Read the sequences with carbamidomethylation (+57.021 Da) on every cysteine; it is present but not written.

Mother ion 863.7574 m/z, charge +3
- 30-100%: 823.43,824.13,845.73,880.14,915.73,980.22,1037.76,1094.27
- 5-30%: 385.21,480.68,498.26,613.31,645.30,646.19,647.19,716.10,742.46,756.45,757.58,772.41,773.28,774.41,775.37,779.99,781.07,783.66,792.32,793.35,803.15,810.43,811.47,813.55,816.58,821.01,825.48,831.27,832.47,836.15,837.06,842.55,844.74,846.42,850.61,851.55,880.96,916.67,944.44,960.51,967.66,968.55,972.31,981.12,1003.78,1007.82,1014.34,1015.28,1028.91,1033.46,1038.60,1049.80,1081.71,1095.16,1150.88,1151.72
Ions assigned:
y6 756.45
y9 1081.71
y12++ 716.10
y13++ 779.99
y14++ 823.43
y15++ 880.14
y16++ 915.73
y17++ 980.22
y18++ 1037.76
y19++ 1094.27
y20++ 1150.88
b7 831.27
b8 944.44
b3-H2O 385.21
b4-H2O 498.26
b5-H2O 613.31
b7 M+1 832.47
Best candidate: ECLLDEALSQYSVIVLDEAHER, confident, 99%
Explained intensity: 43% | Bond coverage: 11 of 21 | From protein: DEAH-box nuclear pre-mRNA splicing factor (CHLRE_08g358563v5, A0A2K3DG81) | Position in protein: 639-660 | Taxon: Chlamydomonas reinhardtii | Order not fixed by the main ion series: E1-C2, Y11-V13, I14-L16, D17-R22

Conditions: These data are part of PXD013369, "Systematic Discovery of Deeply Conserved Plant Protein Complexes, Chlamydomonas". Source species: Chlamydomonas reinhardtii. The sample: run type: fraction series; strain: UTEX 2337 (cell wall-less); material: whole cells; extract: nuclear extract (CelLytic PN kit); method: size exclusion fractionation (BioSep-SEC-s4000), Orbitrap Fusion; fraction: 27. The proteins had been digested by trypsin. Fragment tolerance: 0.5 m/z.